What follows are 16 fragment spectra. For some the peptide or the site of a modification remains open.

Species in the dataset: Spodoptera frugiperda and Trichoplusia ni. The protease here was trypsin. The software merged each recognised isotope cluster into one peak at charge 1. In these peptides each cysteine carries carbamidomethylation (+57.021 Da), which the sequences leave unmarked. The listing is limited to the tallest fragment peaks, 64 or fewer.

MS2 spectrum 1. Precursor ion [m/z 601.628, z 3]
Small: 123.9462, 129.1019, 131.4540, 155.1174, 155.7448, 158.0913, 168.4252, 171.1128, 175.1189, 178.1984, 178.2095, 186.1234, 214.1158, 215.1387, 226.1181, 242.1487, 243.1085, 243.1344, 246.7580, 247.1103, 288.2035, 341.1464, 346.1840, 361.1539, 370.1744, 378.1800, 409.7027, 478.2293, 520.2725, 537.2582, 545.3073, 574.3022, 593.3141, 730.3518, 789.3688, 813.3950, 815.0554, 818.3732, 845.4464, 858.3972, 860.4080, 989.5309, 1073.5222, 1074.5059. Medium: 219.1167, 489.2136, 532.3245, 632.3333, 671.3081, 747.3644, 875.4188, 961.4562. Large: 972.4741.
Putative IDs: {"M(ox)VNQLQTPQDSQELR": 0.99}
Theoretical neutral mass: 1801.8629 Da
Bonds covered: 11 of 14
Precursor neutral mass: 1801.862 Da
Residues whose order the peaks leave open: M1-V2, L5-Q6, Q12-E13
Fragment annotation:
y_1-NH3	158.09
y_1	175.12
internal EL-CO	215.14
a_2	219.12
internal PQ	226.12
internal QL	242.15
internal NQ	243.11
internal EL	243.13
b_2	247.11
y_2	288.20
internal PQD	341.15
b_3	361.15
y_8-NH3++	478.23
b_4	489.21
y_9++	537.26
y_4	545.31
y_5	632.33
b_6	730.35
y_6	747.36
b_7-H2O	813.40
y_7-NH3	858.40
y_7	875.42
y_8	972.47
y_9	1073.52

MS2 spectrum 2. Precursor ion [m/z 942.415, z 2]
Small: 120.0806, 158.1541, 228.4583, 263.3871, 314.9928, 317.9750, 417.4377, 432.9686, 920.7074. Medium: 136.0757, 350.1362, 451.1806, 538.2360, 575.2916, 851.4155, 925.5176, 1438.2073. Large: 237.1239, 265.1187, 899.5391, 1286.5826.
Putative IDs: {"TYADFSSNFFENWQK": 0.90}
Theoretical neutral mass: 1882.8162 Da
Bonds covered: 5 of 14
Precursor neutral mass: 1882.815 Da
Residues whose order the peaks leave open: T1-Y2, A3-D4, S6-F9, F10-E11, N12-K15
Fragment annotation:
Imm-F	120.08
Imm-Y	136.08
a_2	237.12
b_2	265.12
internal YAD	350.14
b_4	451.18
y_4	575.29
y_6	851.42
y_10	1286.58

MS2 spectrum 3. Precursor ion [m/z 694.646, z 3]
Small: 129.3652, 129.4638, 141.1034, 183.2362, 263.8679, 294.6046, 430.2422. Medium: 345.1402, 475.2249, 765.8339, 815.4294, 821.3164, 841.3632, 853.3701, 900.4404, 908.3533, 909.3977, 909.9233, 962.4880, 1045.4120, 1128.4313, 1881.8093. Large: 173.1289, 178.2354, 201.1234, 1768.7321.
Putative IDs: {"SIISSSTLTM(ox)HSACDGENR": 0.90}
Theoretical neutral mass: 2080.9154 Da
Bonds covered: 6 of 18
Precursor neutral mass: 2080.916 Da
Residues whose order the peaks leave open: S1-I2, S4-M10, A13-D15, G16-R19
Fragment annotation:
a_2	173.13
b_2	201.12
y_4	475.22
y_7	821.32
y_8	908.35
y_9	1045.41
y_16	1768.73
y_17	1881.81

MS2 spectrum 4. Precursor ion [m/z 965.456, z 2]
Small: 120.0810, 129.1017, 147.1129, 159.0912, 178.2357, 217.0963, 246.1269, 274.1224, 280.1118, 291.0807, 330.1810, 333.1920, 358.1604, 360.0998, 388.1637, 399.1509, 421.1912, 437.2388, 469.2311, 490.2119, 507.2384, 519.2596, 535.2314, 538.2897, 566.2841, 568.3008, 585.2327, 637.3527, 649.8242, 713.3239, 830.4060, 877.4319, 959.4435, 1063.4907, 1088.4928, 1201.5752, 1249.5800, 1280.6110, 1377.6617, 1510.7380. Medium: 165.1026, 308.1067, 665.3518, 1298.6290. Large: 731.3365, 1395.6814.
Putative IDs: {"FCLNPPLEEVPDGEWK": 0.99}
Theoretical neutral mass: 1928.8979 Da
Bonds covered: 12 of 15
Precursor neutral mass: 1928.897 Da
Residues whose order the peaks leave open: F1-C2, P11-D12, G13-E14
Fragment annotation:
Imm-F	120.08
y_1-H2O	129.10
y_1	147.11
Imm-W	159.09
internal CL-CO	246.13
internal CL	274.12
a_2	280.11
b_2	308.11
y_2	333.19
internal EEV	358.16
internal CLN	388.16
internal PDGE	399.15
b_3	421.19
internal PPLE	437.24
internal PLEE	469.23
a_4	507.24
y_4	519.26
b_4	535.23
internal PPLEE	566.28
internal PLEEV	568.30
internal PDGEW	585.23
y_11++	649.82
internal PPLEEV	665.35
y_6-H2O	713.32
y_6	731.34
y_7	830.41
y_8	959.44
y_9	1088.49
y_10	1201.58
y_11-H2O	1280.61
y_11	1298.63
y_12-H2O	1377.66
y_12	1395.68

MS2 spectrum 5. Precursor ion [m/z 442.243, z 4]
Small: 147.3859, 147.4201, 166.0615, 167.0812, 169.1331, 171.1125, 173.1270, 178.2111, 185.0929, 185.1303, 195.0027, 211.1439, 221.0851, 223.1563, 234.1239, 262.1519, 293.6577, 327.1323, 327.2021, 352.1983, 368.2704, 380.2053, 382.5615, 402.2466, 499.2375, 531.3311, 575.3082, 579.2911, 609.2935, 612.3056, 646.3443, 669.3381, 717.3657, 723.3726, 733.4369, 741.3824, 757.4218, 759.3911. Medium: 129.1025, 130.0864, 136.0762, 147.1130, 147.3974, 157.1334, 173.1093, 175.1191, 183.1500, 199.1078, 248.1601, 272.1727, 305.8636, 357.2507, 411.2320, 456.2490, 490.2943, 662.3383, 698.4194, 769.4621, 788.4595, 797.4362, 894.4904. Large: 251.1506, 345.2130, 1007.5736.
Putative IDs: {"LHTM(ox)LGKPIPSTEPTK": 0.99}
Theoretical neutral mass: 1764.9444 Da
Bonds covered: 12 of 15
Precursor neutral mass: 1764.943 Da
Residues whose order the peaks leave open: L1-H2, L5-G6, T12-E13
Fragment annotation:
y_1-H2O	129.10
y_1-NH3	130.09
y_1	147.11
internal PS-H2O	167.08
internal LG	171.11
y_3++	173.11
internal PI-CO	183.15
internal PS	185.09
internal PT	199.11
internal PI	211.14
a_2	223.16
y_2	248.16
b_2	251.15
y_3-H2O	327.20
y_3	345.21
b_3	352.20
y_7++	380.21
y_4-H2O	456.25
b_4	499.24
y_5	575.31
y_6	662.34
b_6	669.34
b_7-CH4SO	733.44
y_7-H2O	741.38
y_7	759.39
b_7	797.44
b_8	894.49
b_9	1007.57

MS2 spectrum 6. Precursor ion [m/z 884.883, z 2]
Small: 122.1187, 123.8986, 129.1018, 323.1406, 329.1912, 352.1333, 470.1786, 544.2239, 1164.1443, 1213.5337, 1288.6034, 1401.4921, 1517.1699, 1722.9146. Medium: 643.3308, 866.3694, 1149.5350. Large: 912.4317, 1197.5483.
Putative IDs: {"GFM(ox)GYPGMPGDAGWPGR": 0.90}
Theoretical neutral mass: 1767.7497 Da
Bonds covered: 5 of 16
Precursor neutral mass: 1767.751 Da
Residues whose order the peaks leave open: G1-M3, G4-Y5, P6-M8, P9-D11, A12-W14, P15-R17
Fragment annotation:
y_3	329.19
b_3	352.13
y_6	643.33
y_9	912.43
y_12	1197.55

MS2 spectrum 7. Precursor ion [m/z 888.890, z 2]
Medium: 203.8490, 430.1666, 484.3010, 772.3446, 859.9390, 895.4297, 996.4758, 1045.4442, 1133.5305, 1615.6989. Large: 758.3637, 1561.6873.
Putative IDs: {"GSAPESDHTHYAYWR": 0.90}
Theoretical neutral mass: 1775.7652 Da
Bonds covered: 5 of 14
Precursor neutral mass: 1775.765 Da
Residues whose order the peaks leave open: G1-A3, P4-D7, Y11-R15
Fragment annotation:
y_5	758.36
y_12-H2O++	772.34
y_6	895.43
y_7	996.48
y_8	1133.53
y_12	1561.69
y_13-NH3	1615.70

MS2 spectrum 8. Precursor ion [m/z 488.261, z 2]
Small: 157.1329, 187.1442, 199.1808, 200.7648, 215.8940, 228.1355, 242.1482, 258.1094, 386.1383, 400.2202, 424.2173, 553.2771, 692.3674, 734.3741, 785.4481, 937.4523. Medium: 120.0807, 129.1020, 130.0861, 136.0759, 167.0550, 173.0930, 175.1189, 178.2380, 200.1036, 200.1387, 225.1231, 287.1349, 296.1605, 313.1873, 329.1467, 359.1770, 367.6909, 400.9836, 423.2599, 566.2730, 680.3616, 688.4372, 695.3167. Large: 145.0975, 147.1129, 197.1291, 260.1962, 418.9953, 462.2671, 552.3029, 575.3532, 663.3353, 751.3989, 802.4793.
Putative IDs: {"(pyro)-QLAQEYLK": 0.99}
Theoretical neutral mass: 974.5073 Da
Bonds covered: 6 of 7
Precursor neutral mass: 974.507 Da
Residues whose order the peaks leave open: Q1-L2
Fragment annotation:
y_1-H2O	129.10
y_1-NH3	130.09
Imm-Y	136.08
y_1	147.11
a_2	197.13
b_2	225.12
y_2	260.20
b_3	296.16
internal LAQ	313.19
internal AQE	329.15
y_6-NH3++	367.69
y_3	423.26
b_4	424.22
y_4	552.30
y_5-NH3	663.34
y_5	680.36
y_6-NH3	734.37
y_6	751.40

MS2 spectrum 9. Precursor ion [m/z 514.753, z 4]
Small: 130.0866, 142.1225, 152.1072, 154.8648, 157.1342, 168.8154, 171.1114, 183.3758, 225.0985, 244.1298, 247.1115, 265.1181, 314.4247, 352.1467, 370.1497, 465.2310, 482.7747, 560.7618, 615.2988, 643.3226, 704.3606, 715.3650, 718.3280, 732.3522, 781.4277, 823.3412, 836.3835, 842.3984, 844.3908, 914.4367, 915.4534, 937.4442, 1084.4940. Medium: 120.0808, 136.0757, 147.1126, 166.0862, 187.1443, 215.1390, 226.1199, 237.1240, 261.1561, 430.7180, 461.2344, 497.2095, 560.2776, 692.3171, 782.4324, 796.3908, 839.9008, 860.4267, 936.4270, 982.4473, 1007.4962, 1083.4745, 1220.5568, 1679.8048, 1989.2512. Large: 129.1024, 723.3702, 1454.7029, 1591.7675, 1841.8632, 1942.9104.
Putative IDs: {"LTYSHGNYLFHYVAENK": 0.99}
Theoretical neutral mass: 2054.9850 Da
Bonds covered: 12 of 16
Precursor neutral mass: 2054.983 Da
Residues whose order the peaks leave open: G6-Y8, Y12-V13, A14-E15
Fragment annotation:
Imm-F	120.08
y_1-H2O	129.10
y_1-NH3	130.09
Imm-Y	136.08
y_1	147.11
internal VA	171.11
a_2	187.14
b_2	215.14
internal SH	225.10
internal TY-CO	237.12
y_2-NH3	244.13
y_2	261.16
internal TY	265.12
y_7++	430.72
y_4	461.23
b_4	465.23
y_14+++	560.28
y_6	723.37
y_13++	796.39
y_14++	839.90
y_7	860.43
b_8	936.43
y_8	1007.50
y_12	1454.70
y_13	1591.77
y_15	1841.86
y_16	1942.91

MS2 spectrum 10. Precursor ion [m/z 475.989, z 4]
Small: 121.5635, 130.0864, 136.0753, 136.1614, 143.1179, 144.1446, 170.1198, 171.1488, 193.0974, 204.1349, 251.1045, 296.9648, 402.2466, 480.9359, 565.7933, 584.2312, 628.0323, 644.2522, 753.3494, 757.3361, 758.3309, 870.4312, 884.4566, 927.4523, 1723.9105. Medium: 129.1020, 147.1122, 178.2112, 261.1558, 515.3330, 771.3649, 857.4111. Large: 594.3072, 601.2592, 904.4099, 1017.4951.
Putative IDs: {"KGDQGDIGLIGERGEDGGK": 0.90}
Theoretical neutral mass: 1899.9286 Da
Bonds covered: 8 of 18
Precursor neutral mass: 1899.927 Da
Residues whose order the peaks leave open: K1-D6, G11-D16
Fragment annotation:
y_1-H2O	129.10
y_1-NH3	130.09
y_1	147.11
y_2	204.13
y_3	261.16
y_11++	565.79
b_6-NH3	584.23
y_12++	594.31
b_6	601.26
b_8-H2O	753.35
b_8	771.36
b_9	884.46
y_9	904.41
y_10	1017.50

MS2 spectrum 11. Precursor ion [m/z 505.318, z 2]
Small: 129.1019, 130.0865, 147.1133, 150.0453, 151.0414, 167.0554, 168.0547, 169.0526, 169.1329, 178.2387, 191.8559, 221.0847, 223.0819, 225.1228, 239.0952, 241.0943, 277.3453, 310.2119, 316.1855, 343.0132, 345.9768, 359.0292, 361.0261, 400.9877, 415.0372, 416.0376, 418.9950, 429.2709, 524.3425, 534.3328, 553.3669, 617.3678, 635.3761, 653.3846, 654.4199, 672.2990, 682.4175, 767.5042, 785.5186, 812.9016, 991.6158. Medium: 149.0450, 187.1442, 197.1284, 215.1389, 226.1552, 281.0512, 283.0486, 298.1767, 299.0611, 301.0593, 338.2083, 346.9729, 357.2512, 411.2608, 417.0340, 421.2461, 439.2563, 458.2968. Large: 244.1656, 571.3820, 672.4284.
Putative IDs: {"(pyro)-QILTLTIPK": 0.99}
Theoretical neutral mass: 1008.6219 Da
Bonds covered: 7 of 8
Precursor neutral mass: 1008.621 Da
Residues whose order the peaks leave open: Q1-I2
Fragment annotation:
y_1-H2O	129.10
y_1-NH3	130.09
y_1	147.11
internal LT-CO	187.14
a_2	197.13
internal LT	215.14
b_2	225.12
y_2-H2O	226.16
y_2	244.17
internal TLT-H2O	298.18
a_3	310.21
internal TLT	316.19
b_3	338.21
y_3	357.25
a_4	411.26
b_4-H2O	421.25
internal LTLT	429.27
b_4	439.26
y_4	458.30
b_5-H2O	534.33
y_5-H2O	553.37
y_5	571.38
b_6-H2O	635.38
b_6	653.38
y_6-H2O	654.42
y_6	672.43
y_7-H2O	767.50
y_7	785.52

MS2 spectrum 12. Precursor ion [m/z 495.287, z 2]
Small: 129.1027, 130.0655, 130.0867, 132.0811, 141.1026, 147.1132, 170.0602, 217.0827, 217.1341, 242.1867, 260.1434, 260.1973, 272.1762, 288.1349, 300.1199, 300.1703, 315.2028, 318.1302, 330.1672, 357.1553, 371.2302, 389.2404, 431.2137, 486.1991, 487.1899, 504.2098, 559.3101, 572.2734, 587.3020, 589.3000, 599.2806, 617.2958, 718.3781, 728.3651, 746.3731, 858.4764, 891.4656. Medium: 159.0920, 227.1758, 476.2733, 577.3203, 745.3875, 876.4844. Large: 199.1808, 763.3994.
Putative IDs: {"LLWTSELK": 0.99}
Theoretical neutral mass: 988.5593 Da
Bonds covered: 7 of 7
Precursor neutral mass: 988.559 Da
Residues whose order the peaks leave open: none
Fragment annotation:
y_1-H2O	129.10
y_1-NH3	130.09
y_1	147.11
Imm-W	159.09
a_2	199.18
internal SE	217.08
b_2	227.18
y_2-H2O	242.19
y_2	260.20
internal LW-CO	272.18
internal WT	288.13
internal TSE-H2O	300.12
internal LW	300.17
internal TSE	318.13
internal SEL	330.17
y_3-H2O	371.23
y_3	389.24
internal TSEL	431.21
y_4	476.27
internal WTSE	504.21
y_5-H2O	559.31
y_5	577.32
y_6-H2O	745.39
y_6-NH3	746.37
y_6	763.40
y_7-H2O	858.48
y_7	876.48

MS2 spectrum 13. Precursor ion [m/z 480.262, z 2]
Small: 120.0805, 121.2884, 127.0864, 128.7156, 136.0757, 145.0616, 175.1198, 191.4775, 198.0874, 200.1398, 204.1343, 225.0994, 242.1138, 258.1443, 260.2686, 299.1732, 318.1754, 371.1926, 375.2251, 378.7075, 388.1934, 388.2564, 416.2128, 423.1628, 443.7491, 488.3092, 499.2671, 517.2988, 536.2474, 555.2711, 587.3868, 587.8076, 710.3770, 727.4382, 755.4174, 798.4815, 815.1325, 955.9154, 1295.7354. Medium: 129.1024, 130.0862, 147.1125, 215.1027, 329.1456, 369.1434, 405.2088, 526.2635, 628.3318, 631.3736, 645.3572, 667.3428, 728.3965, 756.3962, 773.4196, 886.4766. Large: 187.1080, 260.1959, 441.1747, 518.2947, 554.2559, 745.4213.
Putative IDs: {"DVNLLSNGK": 0.99}
Theoretical neutral mass: 958.5084 Da
Bonds covered: 7 of 8
Precursor neutral mass: 958.509 Da
Residues whose order the peaks leave open: D1-V2
Fragment annotation:
y_1-H2O	129.10
y_1-NH3	130.09
y_1	147.11
a_2	187.11
y_2	204.13
b_2	215.10
y_3	318.18
b_3	329.15
y_4	405.21
y_5	518.29
y_6	631.37
y_7-NH3	728.40
y_7	745.42
b_7	756.40

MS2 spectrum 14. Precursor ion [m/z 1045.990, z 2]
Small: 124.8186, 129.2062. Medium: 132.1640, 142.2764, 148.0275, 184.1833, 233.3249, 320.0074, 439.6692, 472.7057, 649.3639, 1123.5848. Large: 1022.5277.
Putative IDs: {"M(ox)YSNDLDLTPEFPTIYR": 0.60}
Precursor neutral mass: 2089.965 Da
Fragment annotation:
y_5	649.36
y_8	1022.53
y_9	1123.58

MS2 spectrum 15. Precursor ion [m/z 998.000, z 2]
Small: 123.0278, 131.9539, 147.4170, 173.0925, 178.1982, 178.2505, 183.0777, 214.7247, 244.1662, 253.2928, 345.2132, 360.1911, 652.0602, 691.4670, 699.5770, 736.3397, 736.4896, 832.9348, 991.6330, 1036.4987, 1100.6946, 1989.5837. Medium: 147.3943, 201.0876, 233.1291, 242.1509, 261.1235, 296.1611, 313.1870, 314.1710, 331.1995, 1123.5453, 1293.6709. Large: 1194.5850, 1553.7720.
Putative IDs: {"EALQPYVASTSETSSVTPK": 0.99}
Theoretical neutral mass: 1993.9844 Da
Bonds covered: 8 of 18
Precursor neutral mass: 1993.985 Da
Residues whose order the peaks leave open: E1-A2, P5-Y6, S9-V16, P18-K19
Fragment annotation:
a_2	173.09
b_2-H2O	183.08
b_2	201.09
internal PY-CO	233.13
internal LQ	242.15
y_2	244.17
internal PY	261.12
b_3-H2O	296.16
internal ALQ	313.19
b_3	314.17
y_3	345.21
internal PYV	360.19
y_11	1123.55
y_12	1194.59
y_13	1293.67
y_15	1553.77

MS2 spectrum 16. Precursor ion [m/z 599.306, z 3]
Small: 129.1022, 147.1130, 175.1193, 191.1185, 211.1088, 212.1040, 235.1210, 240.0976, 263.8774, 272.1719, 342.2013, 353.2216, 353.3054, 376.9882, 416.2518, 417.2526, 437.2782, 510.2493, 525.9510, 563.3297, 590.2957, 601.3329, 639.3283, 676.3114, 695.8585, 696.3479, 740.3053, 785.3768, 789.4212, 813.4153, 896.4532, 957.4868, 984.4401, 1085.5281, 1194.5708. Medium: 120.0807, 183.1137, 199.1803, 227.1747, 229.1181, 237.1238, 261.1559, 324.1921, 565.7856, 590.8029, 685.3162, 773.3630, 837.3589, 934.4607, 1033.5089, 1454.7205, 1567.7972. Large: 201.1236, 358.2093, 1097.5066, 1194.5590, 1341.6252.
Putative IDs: {"EVLLFPHM(ox)KPDDPNK": 0.99}
Theoretical neutral mass: 1794.8975 Da
Bonds covered: 11 of 14
Precursor neutral mass: 1794.896 Da
Residues whose order the peaks leave open: E1-V2, H7-M8, P10-D11
Fragment annotation:
Imm-F	120.08
y_1-H2O	129.10
y_1	147.11
internal LL-CO	199.18
a_2	201.12
b_2-H2O	211.11
internal PN	212.10
internal LL	227.17
b_2	229.12
internal PH	235.12
y_4++	237.12
y_2	261.16
b_3-H2O	324.19
b_3	342.20
y_3	358.21
b_4-H2O	437.28
internal PHM(ox)K	510.25
y_6	685.32
y_7	813.42
y_8-CH4SO	896.45
y_9-CH4SO	1033.51
y_9	1097.51
y_10	1194.56
y_11	1341.63
y_12	1454.72
y_13	1567.80